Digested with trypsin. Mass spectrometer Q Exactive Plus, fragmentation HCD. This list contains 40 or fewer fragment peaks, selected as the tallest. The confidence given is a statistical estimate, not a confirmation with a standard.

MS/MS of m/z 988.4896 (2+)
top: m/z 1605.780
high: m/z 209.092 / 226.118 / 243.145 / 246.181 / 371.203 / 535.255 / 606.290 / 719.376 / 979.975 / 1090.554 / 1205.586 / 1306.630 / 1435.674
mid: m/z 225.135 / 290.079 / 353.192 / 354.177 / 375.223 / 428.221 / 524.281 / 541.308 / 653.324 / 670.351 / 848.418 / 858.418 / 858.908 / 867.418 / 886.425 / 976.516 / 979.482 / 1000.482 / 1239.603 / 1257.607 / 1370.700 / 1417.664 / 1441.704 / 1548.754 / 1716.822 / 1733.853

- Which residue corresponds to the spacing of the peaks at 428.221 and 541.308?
  The two peaks differ by 113.087; this matches leucine or isoleucine (L/I), residue mass 113.084.

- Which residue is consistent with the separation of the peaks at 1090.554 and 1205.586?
  Observed 115.032, residue mass 115.027, matched to aspartate (D).

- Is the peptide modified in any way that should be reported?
  Yes, it has carbamidomethylation on C14.

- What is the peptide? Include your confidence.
  NKQGLETDNKELAC[+57.0215]EVK
How sure: very strong, 99%

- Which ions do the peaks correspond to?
  225.14: b2-H2O | 226.12: b2-NH3 | 243.15: b2 | 246.18: y2 | 290.08: C[+57.0215]E internal | 353.19: b3-H2O | 354.18: b3-NH3 | 371.20: b3 | 375.22: y3 | 428.22: b4 | 524.28: b5-NH3 | 535.26: y4 | 541.31: b5 | 606.29: y5 | 653.32: b6-NH3 | 670.35: b6 | 719.38: y6 | 848.42: y7 | 858.42: y15-H2O²⁺ | 858.91: y15-NH3²⁺ | 867.42: y15²⁺ | 886.43: b8 | 976.52: y8 | 979.48: parent-H2O²⁺ | 979.98: parent-NH3²⁺ | 1090.55: y9 | 1205.59: y10 | 1239.60: b11-H2O | 1257.61: b11 | 1306.63: y11 | 1370.70: b12 | 1417.66: y12-H2O | 1435.67: y12 | 1548.75: y13 | 1605.78: y14 | 1716.82: y15-NH3 | 1733.85: y15

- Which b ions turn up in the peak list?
  b2, b3, b4, b5, b6, b8, b11 and b12.

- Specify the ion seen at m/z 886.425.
  m/z 886.425: b8, the first 8 residues (NKQGLETD), charge 1+.

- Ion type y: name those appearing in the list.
  y2, y3, y4, y5, y6, y7, y8, y9, y10, y11, y12, y13, y14 and y15.